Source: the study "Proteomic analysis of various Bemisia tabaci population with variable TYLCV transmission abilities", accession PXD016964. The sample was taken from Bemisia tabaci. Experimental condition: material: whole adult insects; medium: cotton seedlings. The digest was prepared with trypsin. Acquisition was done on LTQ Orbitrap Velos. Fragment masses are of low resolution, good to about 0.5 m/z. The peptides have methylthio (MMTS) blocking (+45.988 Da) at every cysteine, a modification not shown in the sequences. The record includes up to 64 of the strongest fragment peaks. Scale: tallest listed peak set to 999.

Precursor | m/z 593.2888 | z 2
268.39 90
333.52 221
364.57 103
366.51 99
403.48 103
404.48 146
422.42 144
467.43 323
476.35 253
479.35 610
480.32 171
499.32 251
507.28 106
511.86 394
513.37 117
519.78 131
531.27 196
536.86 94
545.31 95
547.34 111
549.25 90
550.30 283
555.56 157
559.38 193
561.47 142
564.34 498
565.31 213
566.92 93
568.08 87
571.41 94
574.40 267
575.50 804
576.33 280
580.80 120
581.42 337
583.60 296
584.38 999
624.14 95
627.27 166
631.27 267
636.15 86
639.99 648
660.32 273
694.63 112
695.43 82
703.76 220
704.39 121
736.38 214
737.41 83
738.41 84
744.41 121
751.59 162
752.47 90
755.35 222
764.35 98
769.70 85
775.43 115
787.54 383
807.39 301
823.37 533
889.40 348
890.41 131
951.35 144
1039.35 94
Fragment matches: y3 = 422.42 | y7(2+) = 476.35 | y8(2+) = 519.78 | y4 = 550.30 | parent-18(2+) = 584.38 | b5 = 636.15 | y5 = 736.38 | y5 iso1 = 737.41 | b6 = 764.35 | y6 = 823.37 | y7 = 951.35 | b8 = 1039.35
Proposed peptide: FSQSWQQFK
Est. probability: 99%
Formula: C56H76N14O15; Calculated mass: 1184.5615 Da; Error: +1.3 ppm; Intensity explained: 22%; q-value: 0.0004; Taxon: Bemisia tabaci; Observed mass: 1184.563 Da; Stretches of unproven order: Q7-F8